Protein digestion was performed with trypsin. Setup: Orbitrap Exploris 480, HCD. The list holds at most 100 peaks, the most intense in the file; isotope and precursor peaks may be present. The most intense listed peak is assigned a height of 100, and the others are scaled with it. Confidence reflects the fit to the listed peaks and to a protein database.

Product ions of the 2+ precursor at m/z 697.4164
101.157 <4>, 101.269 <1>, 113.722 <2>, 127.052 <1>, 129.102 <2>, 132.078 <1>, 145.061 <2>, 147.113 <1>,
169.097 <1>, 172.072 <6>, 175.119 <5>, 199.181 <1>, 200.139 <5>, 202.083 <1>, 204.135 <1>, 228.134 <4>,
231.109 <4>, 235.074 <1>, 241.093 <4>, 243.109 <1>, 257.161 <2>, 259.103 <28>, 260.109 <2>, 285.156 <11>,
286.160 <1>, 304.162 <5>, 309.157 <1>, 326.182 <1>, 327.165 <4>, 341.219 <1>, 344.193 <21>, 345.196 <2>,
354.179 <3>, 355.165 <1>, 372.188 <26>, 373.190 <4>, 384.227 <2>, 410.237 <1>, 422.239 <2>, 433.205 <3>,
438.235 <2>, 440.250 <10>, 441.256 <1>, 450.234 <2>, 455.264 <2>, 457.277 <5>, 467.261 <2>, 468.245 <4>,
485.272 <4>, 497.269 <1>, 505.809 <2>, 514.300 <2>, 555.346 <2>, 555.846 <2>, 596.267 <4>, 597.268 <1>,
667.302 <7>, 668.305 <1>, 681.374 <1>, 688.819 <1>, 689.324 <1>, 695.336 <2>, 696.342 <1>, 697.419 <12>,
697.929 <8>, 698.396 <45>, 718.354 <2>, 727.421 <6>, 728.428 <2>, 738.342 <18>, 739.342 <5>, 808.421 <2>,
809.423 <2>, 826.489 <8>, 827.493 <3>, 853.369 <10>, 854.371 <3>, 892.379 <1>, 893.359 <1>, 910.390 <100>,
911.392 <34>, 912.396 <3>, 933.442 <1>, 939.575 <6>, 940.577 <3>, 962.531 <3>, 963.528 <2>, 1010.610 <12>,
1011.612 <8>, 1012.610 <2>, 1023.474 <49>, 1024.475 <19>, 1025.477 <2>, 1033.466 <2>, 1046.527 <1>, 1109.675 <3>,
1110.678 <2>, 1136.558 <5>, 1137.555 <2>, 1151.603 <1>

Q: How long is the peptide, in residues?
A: 14 residues in total.

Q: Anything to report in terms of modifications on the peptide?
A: The answer is no.

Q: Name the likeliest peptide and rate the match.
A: GNLVAIVGRPNVGK
ID confidence: strong
Competing matches: GNIVAIVGRPNVGK, very weak
These differ only by I and L, which have the same mass.

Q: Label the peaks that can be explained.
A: [(129.102, "y1-H2O"), (147.113, "y1"), (172.072, "b2"), (204.135, "y2"), (257.161, "a3"), (285.156, "b3"), (286.160, "b3 M+1"), (384.227, "b4"), (438.235, "b5-NH3"), (455.264, "b5"), (497.269, "y5-NH3"), (505.809, "y10++"), (514.300, "y5"), (555.346, "y11++"), (555.846, "y11++ M+1"), (697.419, "precursor++"), (727.421, "y7"), (728.428, "y7 M+1"), (826.489, "y8"), (827.493, "y8 M+1"), (939.575, "y9"), (940.577, "y9 M+1"), (1010.610, "y10"), (1011.612, "y10 M+1"), (1012.610, "y10 M+2"), (1109.675, "y11"), (1110.678, "y11 M+1")]
Further peaks fit a co-eluting peptide: GSNLIGDAAYEER, charge 2, m/z 697.83; its peaks: b2 145.061, y1 175.119, b3 259.103, y2 304.162, b4 372.188, y3 433.205, b5 485.272, y4 596.267, y5 667.302, y6 738.342, y7 853.369, y8 910.390, y9 1023.474, y10 1136.558